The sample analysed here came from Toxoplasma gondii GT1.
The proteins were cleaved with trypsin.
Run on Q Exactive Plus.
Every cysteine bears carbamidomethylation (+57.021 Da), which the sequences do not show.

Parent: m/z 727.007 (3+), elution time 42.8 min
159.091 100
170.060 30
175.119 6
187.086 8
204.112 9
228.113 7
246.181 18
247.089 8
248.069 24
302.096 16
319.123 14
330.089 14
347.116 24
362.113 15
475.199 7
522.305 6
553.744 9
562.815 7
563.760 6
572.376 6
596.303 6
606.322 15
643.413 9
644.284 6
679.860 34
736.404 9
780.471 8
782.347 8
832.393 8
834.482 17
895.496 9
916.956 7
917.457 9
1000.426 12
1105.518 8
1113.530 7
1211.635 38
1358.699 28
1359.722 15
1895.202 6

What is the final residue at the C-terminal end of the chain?
Lysine (K)

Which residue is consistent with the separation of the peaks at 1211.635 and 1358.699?
Measured gap 147.064 versus residue mass 147.068: a match to phenylalanine (F).

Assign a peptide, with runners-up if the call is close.
WCSCNIFSTQDHAAAAIVK (99%)

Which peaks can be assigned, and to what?
imm(W) at 159.09, y2 at 246.18, internal CS at 248.07, a2 at 319.12, b2 at 347.12, internal SCN at 362.11, internal SCNI at 475.20, y11 2+ at 562.82, y6 at 572.38, y12 2+ at 606.32, y7 at 643.41, y13 2+ at 679.86, y14 2+ at 736.40, y8 at 780.47, y9 at 895.50, y17 2+ at 916.96, y17 2+ isotope at 917.46, y12 at 1211.64, y13 at 1358.70

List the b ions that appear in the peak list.
b2.

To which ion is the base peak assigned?
The identity of the m/z 159.091 peak is imm(W): the immonium ion of tryptophan.